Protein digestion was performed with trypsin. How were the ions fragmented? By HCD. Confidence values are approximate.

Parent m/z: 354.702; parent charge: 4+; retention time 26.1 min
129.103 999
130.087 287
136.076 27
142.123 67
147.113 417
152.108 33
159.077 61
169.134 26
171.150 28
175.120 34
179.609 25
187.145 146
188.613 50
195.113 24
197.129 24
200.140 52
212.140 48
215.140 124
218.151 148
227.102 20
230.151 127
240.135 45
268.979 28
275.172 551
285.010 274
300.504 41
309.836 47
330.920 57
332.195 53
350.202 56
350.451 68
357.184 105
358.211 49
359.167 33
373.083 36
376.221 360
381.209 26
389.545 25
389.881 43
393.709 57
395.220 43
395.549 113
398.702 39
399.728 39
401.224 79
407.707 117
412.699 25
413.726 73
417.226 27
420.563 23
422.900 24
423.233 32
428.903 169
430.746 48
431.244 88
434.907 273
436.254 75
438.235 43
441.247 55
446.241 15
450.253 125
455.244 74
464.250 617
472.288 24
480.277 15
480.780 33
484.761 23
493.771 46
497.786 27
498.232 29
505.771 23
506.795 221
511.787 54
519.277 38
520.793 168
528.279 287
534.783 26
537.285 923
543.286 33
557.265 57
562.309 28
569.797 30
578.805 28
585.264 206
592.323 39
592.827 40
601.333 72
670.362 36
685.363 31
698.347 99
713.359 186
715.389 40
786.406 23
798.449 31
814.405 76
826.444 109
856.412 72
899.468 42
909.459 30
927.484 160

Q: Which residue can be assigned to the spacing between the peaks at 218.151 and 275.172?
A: The step is 57.021; glycine (G) has residue mass 57.021 and matches it.

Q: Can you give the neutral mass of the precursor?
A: In daltons, 1414.779, from (m/z − 1.00728) × 4.

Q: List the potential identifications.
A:
#1 LTKSDRPELTGAK [99%]

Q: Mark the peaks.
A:
ion	m/z
y1-18	129.103
y1-17	130.087
y1	147.113
internal TG	159.077
y4-18^2+	179.609
a2	187.145
y4^2+	188.613
b2-18	197.129
y2-18	200.140
internal TK-18	212.140
b2	215.140
y2	218.151
internal PE	227.102
internal TK	230.151
y3	275.172
b8^3+	309.836
p-18^4+	350.202
p-17^4+	350.451
y4-18	358.211
internal SDR	359.167
y4	376.221
b10^3+	381.209
b7^2+	399.728
y11^3+	401.224
y12^3+	434.907
y8^2+	436.254
b8-18^2+	455.244
b8^2+	464.250
y9-18^2+	484.761
y9^2+	493.771
internal DRPE	498.232
b9-18^2+	511.787
b9^2+	520.793
y10-18^2+	528.279
y10^2+	537.285
b10-18^2+	562.309
y11-18^2+	592.323
y11-18^2+ M+1	592.827
y11^2+	601.333
b7	798.449
b8	927.484

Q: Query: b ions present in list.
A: b2, b7, b8, b9 and b10.